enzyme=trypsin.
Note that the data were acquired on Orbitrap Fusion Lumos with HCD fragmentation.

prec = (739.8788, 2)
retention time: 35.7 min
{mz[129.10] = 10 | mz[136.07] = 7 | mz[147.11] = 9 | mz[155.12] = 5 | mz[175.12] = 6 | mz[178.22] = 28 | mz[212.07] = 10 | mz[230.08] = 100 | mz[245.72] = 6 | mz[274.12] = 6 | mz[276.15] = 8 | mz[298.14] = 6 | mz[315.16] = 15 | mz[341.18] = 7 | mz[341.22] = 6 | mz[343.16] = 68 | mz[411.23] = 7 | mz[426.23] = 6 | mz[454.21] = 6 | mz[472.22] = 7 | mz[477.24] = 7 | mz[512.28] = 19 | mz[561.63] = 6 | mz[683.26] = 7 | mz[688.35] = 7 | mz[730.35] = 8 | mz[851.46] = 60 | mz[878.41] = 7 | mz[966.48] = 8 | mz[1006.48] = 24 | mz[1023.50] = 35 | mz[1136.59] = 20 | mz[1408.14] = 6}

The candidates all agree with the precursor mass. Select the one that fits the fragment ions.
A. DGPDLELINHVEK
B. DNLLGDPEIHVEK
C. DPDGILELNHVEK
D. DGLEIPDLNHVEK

The peptide is DNLLGDPEIHVEK (B). Count the b and y ions that match: 3 for A, 10 for B, 3 for C and 3 for D.

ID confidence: 0.99
Annotated peaks: 147.11 -> y1, 276.15 -> y2, 512.28 -> y4, 851.46 -> y7, 426.23 -> y7^2, 966.48 -> y8, 1023.50 -> y9, 1136.59 -> y10, 230.08 -> b2, 343.16 -> b3, 129.10 -> y1-H2O, 1006.48 -> y9-NH3, 212.07 -> b2-H2O, 315.16 -> a3, 341.22 -> internal-NLL, 477.24 -> internal-PEIH